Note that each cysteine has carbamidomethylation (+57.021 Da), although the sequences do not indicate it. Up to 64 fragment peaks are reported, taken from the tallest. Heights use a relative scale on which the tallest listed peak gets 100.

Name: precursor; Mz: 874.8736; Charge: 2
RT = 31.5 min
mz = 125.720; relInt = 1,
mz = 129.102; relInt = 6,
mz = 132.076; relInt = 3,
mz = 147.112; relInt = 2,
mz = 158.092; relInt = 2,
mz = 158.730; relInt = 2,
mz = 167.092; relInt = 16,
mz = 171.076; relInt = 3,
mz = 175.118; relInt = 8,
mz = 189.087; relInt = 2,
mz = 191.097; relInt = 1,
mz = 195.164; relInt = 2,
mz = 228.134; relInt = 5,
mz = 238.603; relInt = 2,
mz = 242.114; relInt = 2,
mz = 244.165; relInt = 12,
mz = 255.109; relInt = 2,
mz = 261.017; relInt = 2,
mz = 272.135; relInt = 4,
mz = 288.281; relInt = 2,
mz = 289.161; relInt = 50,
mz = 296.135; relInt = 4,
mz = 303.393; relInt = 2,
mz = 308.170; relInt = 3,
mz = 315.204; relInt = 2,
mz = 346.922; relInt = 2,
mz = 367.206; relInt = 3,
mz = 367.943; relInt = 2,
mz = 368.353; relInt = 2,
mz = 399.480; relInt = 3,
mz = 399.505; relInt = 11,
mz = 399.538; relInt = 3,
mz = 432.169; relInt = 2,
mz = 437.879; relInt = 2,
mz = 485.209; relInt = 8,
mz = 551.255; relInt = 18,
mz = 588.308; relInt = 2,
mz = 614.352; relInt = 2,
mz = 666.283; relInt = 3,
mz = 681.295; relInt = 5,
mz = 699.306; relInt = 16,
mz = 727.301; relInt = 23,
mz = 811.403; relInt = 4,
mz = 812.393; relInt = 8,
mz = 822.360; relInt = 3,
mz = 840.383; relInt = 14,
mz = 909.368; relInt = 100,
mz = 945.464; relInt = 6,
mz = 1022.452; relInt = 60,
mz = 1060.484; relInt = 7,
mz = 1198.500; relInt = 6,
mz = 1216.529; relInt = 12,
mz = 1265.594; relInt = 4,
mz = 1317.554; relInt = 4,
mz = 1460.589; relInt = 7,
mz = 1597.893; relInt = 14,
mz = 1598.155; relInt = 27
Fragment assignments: y1+ (175.118), y2+ (289.161), y11+ (1317.554), b13+ (1460.589), y1-NH3+ (158.092), y2-NH3+ (272.135), y10-H2O+ (1198.500)
Sequence: VMNSTMSKM(+15.99)EM(+15.99)SANR (0.35); or VMNSTM(+15.99)SKM(+15.99)EMSANR (0.30); or VMNSTM(+15.99)SKMEM(+15.99)SANR (0.25)
Localization is not certain.
Protein's organism: Schistosoma mansoni

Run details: In terms of species, the sample is from Schistosoma mansoni. Sample details: material: esophageal fragment of adult worm; time: adult, 45 days after mouse infection. Proteins were proteolysed with trypsin. Acquired on Q Exactive HF.